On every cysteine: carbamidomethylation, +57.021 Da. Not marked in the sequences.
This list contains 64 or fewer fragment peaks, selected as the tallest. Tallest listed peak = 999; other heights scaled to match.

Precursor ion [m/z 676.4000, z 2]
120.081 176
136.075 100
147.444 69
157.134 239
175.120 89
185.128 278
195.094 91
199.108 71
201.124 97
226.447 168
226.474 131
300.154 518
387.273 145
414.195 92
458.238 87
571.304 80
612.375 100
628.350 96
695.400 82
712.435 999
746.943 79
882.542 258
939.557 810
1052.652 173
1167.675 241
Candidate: ALDLGGLPLDVLR
Chance of being right: 99%
Other contenders: none close
Molecular formula: C61H106N16O18
Monoisotopic mass: 1350.7871 Da
Precursor mass error: -1.2 ppm
Explained intensity: 73%
Cleavages seen: 7 of 12
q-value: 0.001
Stretches of unproven order: A1-L2, G6-L7, P8-D10, V11-L12
Fragment assignments:
- 712.435: y6
- 939.557: y9
- 300.154: b3
- 185.128: b2
- 882.542: y8
- 1167.675: y11
- 157.134: a2
- 1052.652: y10
- 387.273: y3
- 175.120: y1
- 695.400: y6-NH3

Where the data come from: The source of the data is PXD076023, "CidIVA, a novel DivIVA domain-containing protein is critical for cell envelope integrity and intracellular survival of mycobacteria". Conditions of this sample: organism: Mycobacterium smegmatis; material: cell lysate immunoprecipitate; treatment: anti-FLAG pull-down; time: 12 h growth. Proteins were proteolysed with trypsin. Setup: orbitrap, HCD.